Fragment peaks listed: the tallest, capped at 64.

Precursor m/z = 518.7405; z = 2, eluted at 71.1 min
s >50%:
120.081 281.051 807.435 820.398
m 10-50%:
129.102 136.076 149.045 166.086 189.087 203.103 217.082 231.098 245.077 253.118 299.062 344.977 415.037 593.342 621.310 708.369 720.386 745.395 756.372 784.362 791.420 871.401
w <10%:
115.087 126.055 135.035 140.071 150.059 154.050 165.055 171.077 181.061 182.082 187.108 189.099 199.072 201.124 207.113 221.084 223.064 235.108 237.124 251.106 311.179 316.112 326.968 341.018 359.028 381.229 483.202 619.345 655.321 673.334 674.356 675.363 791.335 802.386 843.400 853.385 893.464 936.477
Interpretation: SEFRTYSF
Confidence in the match: 90%
Modifications: none
Elemental formula: C48H65N11O15
Precursor error: +0.3 ppm
Share of listed intensity explained: 34%
Cleavages seen: 4 of 7
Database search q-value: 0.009
Protein match: Cyclin-dependent kinase 18 (CDK18, Q07002)
Protein positions: 372-379
Precursor neutral mass: 1035.466 Da
Fragment assignments:
imm. F: 120.081
imm. Y: 136.076
y1: 166.086
a2: 189.087
b2-H2O: 199.072
b2: 217.082
y2-H2O: 235.108
y2: 253.118
y5-H2O: 655.321
y5: 673.334
a6: 756.372
b6: 784.362
y6-H2O: 802.386
y6: 820.398
a7: 843.400
b7-H2O: 853.385
b7: 871.401
Probably mixed in: DEAVWRPY [z=2] - y1 182.082, b2 245.077, b3 316.112, y4 621.310, y5 720.386, y6 791.420

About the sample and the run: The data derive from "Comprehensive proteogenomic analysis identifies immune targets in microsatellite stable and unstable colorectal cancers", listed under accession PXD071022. Source organism: Homo sapiens. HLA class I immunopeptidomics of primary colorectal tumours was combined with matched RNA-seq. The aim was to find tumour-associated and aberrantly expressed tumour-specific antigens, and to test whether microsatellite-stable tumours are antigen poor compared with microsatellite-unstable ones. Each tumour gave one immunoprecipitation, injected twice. The sample: material: primary tumor tissue (large intestine); clinical group: colorectal adenocarcinoma; extract: HLA class I peptides (W6/32 immunoprecipitation). The peptides were measured without protease digestion. For these measurements the instrument was Orbitrap Ascend.